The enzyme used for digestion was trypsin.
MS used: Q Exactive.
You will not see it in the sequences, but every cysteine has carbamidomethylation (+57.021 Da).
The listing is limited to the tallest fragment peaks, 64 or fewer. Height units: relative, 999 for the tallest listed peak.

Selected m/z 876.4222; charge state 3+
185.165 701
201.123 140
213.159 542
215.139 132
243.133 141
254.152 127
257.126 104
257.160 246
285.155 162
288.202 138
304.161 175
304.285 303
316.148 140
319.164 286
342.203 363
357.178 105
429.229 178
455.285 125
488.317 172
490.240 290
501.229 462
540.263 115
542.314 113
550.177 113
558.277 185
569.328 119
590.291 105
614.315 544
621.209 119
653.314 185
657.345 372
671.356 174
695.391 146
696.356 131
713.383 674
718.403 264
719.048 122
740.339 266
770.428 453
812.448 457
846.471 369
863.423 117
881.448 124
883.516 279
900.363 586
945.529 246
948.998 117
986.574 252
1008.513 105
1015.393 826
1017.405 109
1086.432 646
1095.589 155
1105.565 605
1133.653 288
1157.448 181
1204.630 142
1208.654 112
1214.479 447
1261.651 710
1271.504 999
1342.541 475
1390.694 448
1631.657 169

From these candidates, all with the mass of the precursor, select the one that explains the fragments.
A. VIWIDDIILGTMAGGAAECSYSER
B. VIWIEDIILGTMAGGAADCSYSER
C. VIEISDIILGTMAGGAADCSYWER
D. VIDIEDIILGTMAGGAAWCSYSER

Option C, VIEISDIILGTMAGGAADCSYWER.

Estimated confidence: near certain, 99%
Annotated peaks:
185.165 a2
201.123 internal IS
213.159 b2
215.139 internal IE-CO
243.133 internal IE
257.126 internal AGGA
304.161 y2
316.148 internal ISD
342.203 b3
455.285 b4
490.240 y3
542.314 b5
653.314 y4
657.345 b6
740.339 y5
770.428 b7
883.516 b8
900.363 y6
1015.393 y7
1086.432 y8
1157.448 y9
1214.479 y10
1271.504 y11
1342.541 y12
1631.657 y15